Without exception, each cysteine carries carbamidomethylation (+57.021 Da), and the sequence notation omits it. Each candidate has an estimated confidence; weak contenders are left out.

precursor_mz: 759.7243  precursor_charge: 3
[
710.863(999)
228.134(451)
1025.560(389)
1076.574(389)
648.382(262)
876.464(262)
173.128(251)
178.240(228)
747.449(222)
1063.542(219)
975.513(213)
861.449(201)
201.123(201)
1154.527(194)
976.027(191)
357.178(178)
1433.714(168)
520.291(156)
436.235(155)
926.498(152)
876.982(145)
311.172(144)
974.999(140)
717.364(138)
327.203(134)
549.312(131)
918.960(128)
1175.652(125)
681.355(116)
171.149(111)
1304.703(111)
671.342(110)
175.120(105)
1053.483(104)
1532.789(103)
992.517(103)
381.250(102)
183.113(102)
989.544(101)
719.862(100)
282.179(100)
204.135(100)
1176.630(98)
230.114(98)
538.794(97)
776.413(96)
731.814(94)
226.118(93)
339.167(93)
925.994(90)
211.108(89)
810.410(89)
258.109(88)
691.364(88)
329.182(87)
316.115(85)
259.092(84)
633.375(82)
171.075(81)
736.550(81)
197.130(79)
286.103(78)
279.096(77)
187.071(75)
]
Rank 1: VTQLDSTVEEVSLQDINMKK
Confidence: near certain, 99%
Also possible: none
Mods: none
Formula: C96H165N25O36S
Calculated mass: 2276.1570 Da
Error: -2.6 ppm
Explained intensity: 28%
Bond coverage: 11 of 19
From protein: Actin-binding protein WASF3 (Wasf3, Q8VHI6)
Neutral mass: 2276.151 Da
Order taken from the database: V1-T2, L4-T7, Q14-D15, N17-K20
Ions assigned:
- y9, 1076.574
- y7, 876.464
- a2, 173.128
- b2, 201.123
- internal-QLD, 357.178
- y12, 1433.714
- y4, 520.291
- b3-H2O, 311.172
- y17++, 974.999
- y12++, 717.364
- y10, 1175.652
- y11, 1304.703
- y13, 1532.789
- b2-H2O, 183.113
- y8, 989.544
- y9++, 538.794
- b3, 329.182
- y5, 633.375

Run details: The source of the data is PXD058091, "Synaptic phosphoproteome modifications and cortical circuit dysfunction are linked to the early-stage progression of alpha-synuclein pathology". The sample was sourced from Mus musculus. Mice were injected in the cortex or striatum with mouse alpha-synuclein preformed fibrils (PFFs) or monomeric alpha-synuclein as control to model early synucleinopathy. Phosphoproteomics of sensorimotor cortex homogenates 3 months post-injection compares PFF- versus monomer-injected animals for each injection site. Experimental condition: strain: C57; material: sensorimotor cortex homogenate; treatment: alpha-synuclein preformed fibrils; time: 3 months post-injection; extract: phosphopeptide enrichment (PolyMAC). Peptides were generated by digestion with trypsin. Recorded with HCD fragmentation (instrument: Orbitrap Fusion Lumos).